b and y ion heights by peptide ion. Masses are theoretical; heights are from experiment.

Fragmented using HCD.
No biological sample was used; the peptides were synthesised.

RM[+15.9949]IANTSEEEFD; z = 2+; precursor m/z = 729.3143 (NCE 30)
134.045 [16.0%] <y1>
281.113 [86.0%] <y2>
395.697 [5.0%] <b7++>
417.228 [9.0%] <b3>
460.219 [9.0%] <b8++>
488.265 [15.0%] <b4>
524.740 [23.0%] <b9++>
589.261 [7.0%] <b10++>
602.308 [19.0%] <b5>
703.356 [28.0%] <b6>
790.388 [36.0%] <b7>
919.430 [54.0%] <b8>
1048.473 [43.0%] <b9>
1177.515 [100.0%] <b10>

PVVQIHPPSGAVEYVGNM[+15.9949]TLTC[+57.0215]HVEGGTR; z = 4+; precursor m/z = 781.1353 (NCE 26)
197.128 [38.5%] <b2>
542.301 [23.1%] <b11++>
591.835 [23.1%] <b12++>
656.356 [46.1%] <b13++>
674.398 [30.8%] <b6>
737.888 [30.8%] <b14++>
746.338 [15.4%] <y13++>
774.848 [100.0%] <y14++>
816.714 [76.9%] <y23+++>
824.383 [38.5%] <y15++>
905.914 [38.5%] <y16++>
970.435 [46.1%] <y17++>
975.804 [76.9%] <y27+++>
1008.827 [15.4%] <y28+++>
1016.458 [15.4%] <y9>
1182.663 [15.4%] <b12>
1224.568 [30.8%] <y23++>
1311.706 [15.4%] <b13>

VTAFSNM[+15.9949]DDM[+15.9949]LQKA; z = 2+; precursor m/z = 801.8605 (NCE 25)
201.123 [38.4%] <b2>
218.150 [89.9%] <y2>
272.160 [25.2%] <b3>
346.208 [25.2%] <y3>
419.229 [20.2%] <b4>
459.293 [19.2%] <y4>
506.261 [8.1%] <b5>
549.234 [9.1%] <y9++>
592.750 [20.2%] <y10++>
606.328 [14.1%] <y5>
620.304 [5.1%] <b6>
666.284 [72.7%] <y11++>
701.802 [71.7%] <y12++>
721.355 [14.1%] <y6>
752.326 [30.3%] <y13++>
757.337 [6.1%] <b13++>
767.339 [7.1%] <b7>
836.382 [29.3%] <y7>
882.366 [4.0%] <b8>
983.417 [23.2%] <y8>
997.393 [6.1%] <b9>
1097.460 [45.5%] <y9>
1144.429 [9.1%] <b10>
1184.492 [100.0%] <y10>
1257.513 [8.1%] <b11>
1331.561 [29.3%] <y11>
1385.571 [17.2%] <b12>
1402.598 [21.2%] <y12>
1503.645 [2.0%] <y13>

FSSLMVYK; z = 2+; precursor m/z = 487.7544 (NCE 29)
147.113 [12.0%] <y1>
235.108 [30.0%] <b2>
310.176 [49.0%] <y2>
322.140 [2.0%] <b3>
409.245 [21.0%] <y3>
540.285 [27.0%] <y4>
653.369 [16.0%] <y5>
740.401 [94.0%] <y6>
827.433 [100.0%] <y7>

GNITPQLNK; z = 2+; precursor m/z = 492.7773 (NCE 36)
147.113 [15.0%] <y1>
172.072 [78.0%] <b2>
261.156 [26.0%] <y2>
285.156 [10.0%] <b3>
300.179 [8.0%] <y5++>
374.240 [36.0%] <y3>
386.203 [10.0%] <b4>
502.298 [12.0%] <y4>
599.351 [100.0%] <y5>
700.399 [36.0%] <y6>
813.483 [3.0%] <y7>

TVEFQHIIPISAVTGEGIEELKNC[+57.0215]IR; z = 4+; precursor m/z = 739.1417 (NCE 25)
175.119 [3.0%] <y1>
201.123 [26.0%] <b2>
330.166 [2.0%] <b3>
371.680 [3.0%] <b6++>
428.222 [8.0%] <b7++>
484.764 [11.0%] <b8++>
533.290 [23.0%] <b9++>
539.947 [2.0%] <y14+++>
562.277 [2.0%] <y4>
589.832 [3.0%] <b10++>
616.327 [9.0%] <y10++>
633.348 [4.0%] <b11++>
662.682 [63.0%] <y18+++>
668.867 [10.0%] <b12++>
680.848 [5.0%] <y11++>
700.377 [3.0%] <y19+++>
709.359 [49.0%] <y12++>
718.401 [4.0%] <b13++>
742.352 [5.0%] <b6>
759.883 [100.0%] <y13++>
768.925 [8.0%] <b14++>
803.456 [2.0%] <y6>
809.417 [34.0%] <y14++>
844.935 [20.0%] <y15++>
855.436 [21.0%] <b7>
875.467 [3.0%] <y23+++>
888.451 [87.0%] <y16++>
889.455 [35.0%] <b24+++>
918.481 [45.0%] <y24+++>
944.993 [9.0%] <y17++>
951.504 [3.0%] <y25+++>
968.520 [65.0%] <b8>
993.520 [65.0%] <y18++>
1050.062 [3.0%] <y19++>
1061.541 [2.0%] <y8>
1106.604 [2.0%] <y20++>
1178.657 [5.0%] <b10>
1336.726 [5.0%] <b12>

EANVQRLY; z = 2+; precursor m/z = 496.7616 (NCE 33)
182.081 [31.0%] <y1>
201.087 [10.0%] <b2>
295.165 [6.0%] <y2>
315.130 [10.0%] <b3>
339.700 [3.0%] <y5++>
349.683 [2.0%] <b6++>
414.198 [1.0%] <b4>
451.266 [36.0%] <y3>
579.325 [100.0%] <y4>
678.393 [38.0%] <y5>
698.358 [4.0%] <b6>
792.436 [50.0%] <y6>
811.442 [5.0%] <b7>
863.473 [6.0%] <y7>

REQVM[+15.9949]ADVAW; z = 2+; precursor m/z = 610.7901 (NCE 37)
205.097 [60.0%] <y1>
276.134 [26.0%] <y2>
286.151 [3.0%] <b2>
330.660 [19.0%] <b5++>
366.179 [2.0%] <b6++>
414.210 [9.0%] <b3>
423.692 [3.0%] <b7++>
513.278 [28.0%] <b4>
660.313 [16.0%] <b5>
731.350 [6.0%] <b6>
846.377 [100.0%] <b7>
945.446 [18.0%] <b8>
1016.483 [16.0%] <b9>